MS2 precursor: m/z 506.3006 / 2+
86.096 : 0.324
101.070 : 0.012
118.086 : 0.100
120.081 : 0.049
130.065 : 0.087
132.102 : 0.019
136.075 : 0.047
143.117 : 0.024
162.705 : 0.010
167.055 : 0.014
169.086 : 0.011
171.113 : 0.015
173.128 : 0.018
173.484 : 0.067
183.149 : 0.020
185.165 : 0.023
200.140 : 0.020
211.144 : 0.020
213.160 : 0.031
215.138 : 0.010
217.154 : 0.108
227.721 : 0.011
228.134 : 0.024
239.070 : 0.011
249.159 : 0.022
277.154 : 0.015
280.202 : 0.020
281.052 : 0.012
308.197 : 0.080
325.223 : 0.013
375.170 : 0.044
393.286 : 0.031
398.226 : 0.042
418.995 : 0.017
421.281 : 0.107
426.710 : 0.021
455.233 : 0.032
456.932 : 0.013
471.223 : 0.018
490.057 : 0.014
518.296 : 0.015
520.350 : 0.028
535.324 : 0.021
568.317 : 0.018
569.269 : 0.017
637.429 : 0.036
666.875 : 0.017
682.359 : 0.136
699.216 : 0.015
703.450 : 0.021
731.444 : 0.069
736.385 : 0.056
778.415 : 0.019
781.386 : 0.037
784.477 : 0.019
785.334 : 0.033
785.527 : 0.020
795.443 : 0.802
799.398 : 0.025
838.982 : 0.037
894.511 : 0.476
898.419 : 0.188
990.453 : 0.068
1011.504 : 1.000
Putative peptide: NLM(+15.99)PPLLVV (prob. 99%)
Elemental formula: C47H82N10O12S; Explained intensity: 53%; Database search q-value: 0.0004; Stretches of unproven order: N1-L2
Fragment assignments:
86.096 : 0.324 (imm L/I)
101.070 : 0.012 (?)
118.086 : 0.100 (y(1))
120.081 : 0.049 (?)
130.065 : 0.087 (?)
132.102 : 0.019 (?)
136.075 : 0.047 (?)
143.117 : 0.024 (?)
162.705 : 0.010 (?)
167.055 : 0.014 (?)
169.086 : 0.011 (?)
171.113 : 0.015 (?)
173.128 : 0.018 (?)
173.484 : 0.067 (?)
183.149 : 0.020 (int(PL-CO))
185.165 : 0.023 (int(LV-CO))
200.140 : 0.020 (a(2))
211.144 : 0.020 (int(PL))
213.160 : 0.031 (int(LV))
215.138 : 0.010 (?)
217.154 : 0.108 (y(2))
227.721 : 0.011 (?)
228.134 : 0.024 (b(2))
239.070 : 0.011 (?)
249.159 : 0.022 (?)
277.154 : 0.015 (?)
280.202 : 0.020 (?)
281.052 : 0.012 (?)
308.197 : 0.080 (int(PPL))
325.223 : 0.013 (?)
375.170 : 0.044 (b(3))
393.286 : 0.031 (?)
398.226 : 0.042 (?)
418.995 : 0.017 (?)
421.281 : 0.107 (int(PPLL))
426.710 : 0.021 (?)
455.233 : 0.032 (int(LM(+15.99)PP))
456.932 : 0.013 (?)
471.223 : 0.018 (?)
490.057 : 0.014 (?)
518.296 : 0.015 (?)
520.350 : 0.028 (int(PPLLV))
535.324 : 0.021 (?)
568.317 : 0.018 (?)
569.269 : 0.017 (b(5))
637.429 : 0.036 (y(6))
666.875 : 0.017 (?)
682.359 : 0.136 (b(6))
699.216 : 0.015 (?)
703.450 : 0.021 (?)
731.444 : 0.069 (b(7)-CH4SO)
736.385 : 0.056 (?)
778.415 : 0.019 (b(7)-NH3)
781.386 : 0.037 (?)
784.477 : 0.019 (?)
785.334 : 0.033 (?)
785.527 : 0.020 (?)
795.443 : 0.802 (b(7))
799.398 : 0.025 (?)
838.982 : 0.037 (?)
894.511 : 0.476 (b(8))
898.419 : 0.188 (?)
990.453 : 0.068 (?)
1011.504 : 1.000 (?)

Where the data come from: The origin of the sample is Homo sapiens. Conditions of this sample: run type: fraction series; strain: SK-N-MC expressing HLA-A*02:01; material: cells; health: Ewing sarcoma; treatment: untreated; extract: HLA class I peptides (bb7.2 immunoprecipitation); fraction: 5. A protease was not used on the sample before the peptides were measured. Run on Orbitrap Fusion.